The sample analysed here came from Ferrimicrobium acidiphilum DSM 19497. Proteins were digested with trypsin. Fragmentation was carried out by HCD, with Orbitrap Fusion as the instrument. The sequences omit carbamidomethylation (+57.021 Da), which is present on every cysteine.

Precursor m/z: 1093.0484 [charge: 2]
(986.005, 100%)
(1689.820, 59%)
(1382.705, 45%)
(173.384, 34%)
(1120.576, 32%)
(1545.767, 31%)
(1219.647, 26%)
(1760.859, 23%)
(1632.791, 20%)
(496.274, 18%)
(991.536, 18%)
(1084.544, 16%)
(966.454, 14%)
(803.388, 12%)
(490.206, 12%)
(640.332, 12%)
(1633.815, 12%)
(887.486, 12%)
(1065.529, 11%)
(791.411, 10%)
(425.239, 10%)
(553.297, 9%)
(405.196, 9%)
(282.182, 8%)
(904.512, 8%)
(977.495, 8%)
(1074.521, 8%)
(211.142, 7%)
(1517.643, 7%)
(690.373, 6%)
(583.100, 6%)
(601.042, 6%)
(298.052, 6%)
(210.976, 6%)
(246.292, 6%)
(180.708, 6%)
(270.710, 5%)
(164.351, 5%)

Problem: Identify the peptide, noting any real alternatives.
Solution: VDPLAGSYYVESLTTAIEEK
Confidence in the match: 99%

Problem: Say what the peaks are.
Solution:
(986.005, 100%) y18++
(1689.820, 59%) y15+
(1382.705, 45%) y12+
(173.384, 34%) n/a
(1120.576, 32%) y10+
(1545.767, 31%) y13+
(1219.647, 26%) y11+
(1760.859, 23%) y16+
(1632.791, 20%) y14+
(496.274, 18%) b5+
(991.536, 18%) y9+
(1084.544, 16%) p-NH3++
(966.454, 14%) b9+
(803.388, 12%) b8+
(490.206, 12%) n/a
(640.332, 12%) b7+
(1633.815, 12%) n/a
(887.486, 12%) y8-NH3+
(1065.529, 11%) b10+
(791.411, 10%) y7+
(425.239, 10%) b4+
(553.297, 9%) b6+
(405.196, 9%) y3+
(282.182, 8%) int. PLA
(904.512, 8%) y8+
(977.495, 8%) y18-NH3++
(1074.521, 8%) n/a
(211.142, 7%) int. PL
(1517.643, 7%) n/a
(690.373, 6%) y6+
(583.100, 6%) n/a
(601.042, 6%) n/a
(298.052, 6%) n/a
(210.976, 6%) n/a
(246.292, 6%) n/a
(180.708, 6%) n/a
(270.710, 5%) n/a
(164.351, 5%) n/a